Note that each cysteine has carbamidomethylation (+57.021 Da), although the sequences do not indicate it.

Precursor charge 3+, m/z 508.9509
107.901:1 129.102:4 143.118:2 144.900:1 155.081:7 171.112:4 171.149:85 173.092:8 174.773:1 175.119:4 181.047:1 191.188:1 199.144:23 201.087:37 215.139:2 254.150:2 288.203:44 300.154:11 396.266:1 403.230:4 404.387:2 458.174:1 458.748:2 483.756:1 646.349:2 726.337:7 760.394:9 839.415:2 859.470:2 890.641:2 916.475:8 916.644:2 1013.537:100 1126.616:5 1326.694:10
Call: VVAELPGVNKDDLR (confidence 99%)
PTMs: none; Formula: C66H113N19O22; Calculated monoisotopic mass: 1523.8308 Da; Intensity explained: 92%; Source protein: Heat shock protein Hsp20 (hsp20-4, A0A060HNB5); Protein's organism: Nitrososphaera viennensis; Neutral mass: 1523.831 Da; Residues the ladder does not order: A3-E4, K10-D11
Peak identities: int. VA-CO 143.118, int. PG 155.081, int. VA 171.112, a2 171.149, int. AE-CO 173.092, y1 175.119, b2 199.144, int. AE 201.087, int. PGV 254.150, y2 288.203, int. VAE 300.154, y3 403.230, y8^2+ 458.748, y5 646.349, y6 760.394, y7 859.470, y8 916.475, y9 1013.537, y10 1126.616, y12 1326.694

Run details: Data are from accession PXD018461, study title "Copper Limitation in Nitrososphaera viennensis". Species of origin: Nitrososphaera viennensis EN76. The sample: strain: EN76; material: cells; treatment: copper limitation (TETA chelator); time: 13 days; extract: TRIzol protein extract. Enzyme used for proteolysis: trypsin. Measured on Q Exactive Plus. Charge deconvolution was applied to those fragments whose charge was readable.